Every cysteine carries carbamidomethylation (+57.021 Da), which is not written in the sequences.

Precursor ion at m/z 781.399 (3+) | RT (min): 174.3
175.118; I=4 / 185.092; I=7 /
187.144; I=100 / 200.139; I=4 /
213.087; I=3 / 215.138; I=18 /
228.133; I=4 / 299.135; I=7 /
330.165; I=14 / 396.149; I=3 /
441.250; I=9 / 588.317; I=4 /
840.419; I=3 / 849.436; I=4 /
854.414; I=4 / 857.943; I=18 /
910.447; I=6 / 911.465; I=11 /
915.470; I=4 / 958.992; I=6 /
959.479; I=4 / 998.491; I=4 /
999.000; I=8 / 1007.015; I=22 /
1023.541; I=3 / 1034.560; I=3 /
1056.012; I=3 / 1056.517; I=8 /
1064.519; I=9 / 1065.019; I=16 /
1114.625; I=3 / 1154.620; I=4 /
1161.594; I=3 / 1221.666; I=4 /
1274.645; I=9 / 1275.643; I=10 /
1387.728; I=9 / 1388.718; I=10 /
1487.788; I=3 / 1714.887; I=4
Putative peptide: TIDPSNPMVLNHLANHFFFK (0.90)
Calculated mass: 2341.1678 Da | Bonds covered: 9 of 19 | Protein match: RNA polymerase-associated protein CTR9 homolog (CTR9, Q6PD62) | Organism: Homo sapiens
Ion assignments: 185.092 int. PS, 187.144 a2, 200.139 int. LN-CO, 213.087 int. DP, 215.138 b2, 228.133 int. LN, 299.135 int. PSN, 330.165 b3, 441.250 y3, 588.317 y4, 849.436 y14-NH3^2, 857.943 y14^2, 910.447 y7, 998.491 y17-NH3^2, 999.000 y17-NH3^2 isotope, 1007.015 y17^2, 1023.541 y8, 1056.012 y18-NH3^2, 1064.519 y18^2, 1065.019 y18^2 isotope, 1274.645 y10, 1275.643 y10 isotope, 1387.728 y11, 1714.887 y14

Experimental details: The sample under study is from Homo sapiens. Sample details: strain: LoVo. Fragmentation used: HCD.